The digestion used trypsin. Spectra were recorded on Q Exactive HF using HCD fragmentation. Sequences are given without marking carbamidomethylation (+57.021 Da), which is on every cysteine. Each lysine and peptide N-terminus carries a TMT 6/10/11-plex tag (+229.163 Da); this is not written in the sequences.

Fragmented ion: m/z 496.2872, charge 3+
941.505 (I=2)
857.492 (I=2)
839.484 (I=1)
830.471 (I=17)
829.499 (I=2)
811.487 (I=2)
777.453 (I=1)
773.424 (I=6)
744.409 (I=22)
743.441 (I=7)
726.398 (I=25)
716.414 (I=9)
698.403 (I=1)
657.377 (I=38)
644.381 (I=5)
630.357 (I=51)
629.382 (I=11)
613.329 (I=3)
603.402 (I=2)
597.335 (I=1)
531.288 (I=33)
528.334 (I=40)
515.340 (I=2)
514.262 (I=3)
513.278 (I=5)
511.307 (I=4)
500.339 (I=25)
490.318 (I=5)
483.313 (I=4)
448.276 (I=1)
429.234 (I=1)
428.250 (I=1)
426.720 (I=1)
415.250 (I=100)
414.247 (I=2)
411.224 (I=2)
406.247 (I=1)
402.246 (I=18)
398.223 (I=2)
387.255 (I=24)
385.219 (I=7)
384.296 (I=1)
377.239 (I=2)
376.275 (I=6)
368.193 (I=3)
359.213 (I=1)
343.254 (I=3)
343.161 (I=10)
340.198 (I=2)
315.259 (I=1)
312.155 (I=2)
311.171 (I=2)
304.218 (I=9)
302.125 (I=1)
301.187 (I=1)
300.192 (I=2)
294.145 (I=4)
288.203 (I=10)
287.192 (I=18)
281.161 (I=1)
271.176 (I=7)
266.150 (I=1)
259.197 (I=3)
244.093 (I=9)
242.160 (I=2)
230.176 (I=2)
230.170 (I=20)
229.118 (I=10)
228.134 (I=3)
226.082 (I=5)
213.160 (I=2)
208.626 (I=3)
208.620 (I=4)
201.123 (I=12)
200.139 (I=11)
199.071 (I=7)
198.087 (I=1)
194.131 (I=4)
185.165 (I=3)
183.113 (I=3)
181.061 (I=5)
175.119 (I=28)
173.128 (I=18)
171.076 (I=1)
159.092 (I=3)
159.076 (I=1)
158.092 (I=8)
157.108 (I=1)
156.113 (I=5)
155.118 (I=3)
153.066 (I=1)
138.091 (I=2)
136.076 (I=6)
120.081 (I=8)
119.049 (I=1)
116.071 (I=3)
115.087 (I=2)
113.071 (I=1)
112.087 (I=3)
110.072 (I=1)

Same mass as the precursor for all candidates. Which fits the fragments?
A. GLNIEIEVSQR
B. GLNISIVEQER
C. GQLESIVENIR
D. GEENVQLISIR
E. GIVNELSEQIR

C - GQLESIVENIR. Match counts for b and y ions: 2 for A, 3 for B, 14 for C, 3 for D and 3 for E.

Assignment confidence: 99%
Peak identities: 175.119 is y1 | 288.203 is y2 | 402.246 is y3 | 531.288 is y4 | 266.150 is y4 2+ | 630.357 is y5 | 743.441 is y6 | 830.471 is y7 | 287.192 is b1 | 415.250 is b2 | 528.334 is b3 | 657.377 is b4 | 744.409 is b5 | 857.492 is b6 | 157.108 is y1-H2O | 158.092 is y1-NH3 | 271.176 is y2-NH3 | 385.219 is y3-NH3 | 513.278 is y4-H2O | 514.262 is y4-NH3 | 613.329 is y5-NH3 | 941.505 is y8-H2O | 398.223 is b2-NH3 | 511.307 is b3-NH3 | 726.398 is b5-H2O | 839.484 is b6-H2O | 259.197 is a1 | 387.255 is a2 | 500.339 is a3 | 629.382 is a4 | 716.414 is a5 | 829.499 is a6 | 173.128 is SI-CO internal | 183.113 is SI-H2O internal | 185.165 is IV-CO internal | 200.139 is NI-CO internal | 201.123 is SI internal | 213.160 is IV internal | 226.082 is EN-H2O internal | 228.134 is NI internal | 229.118 is VE internal | 244.093 is EN internal | 300.192 is SIV internal | 343.161 is VEN internal | 429.234 is ESIV internal | 112.087 is imm(R-NH3) | 230.170 is whole tag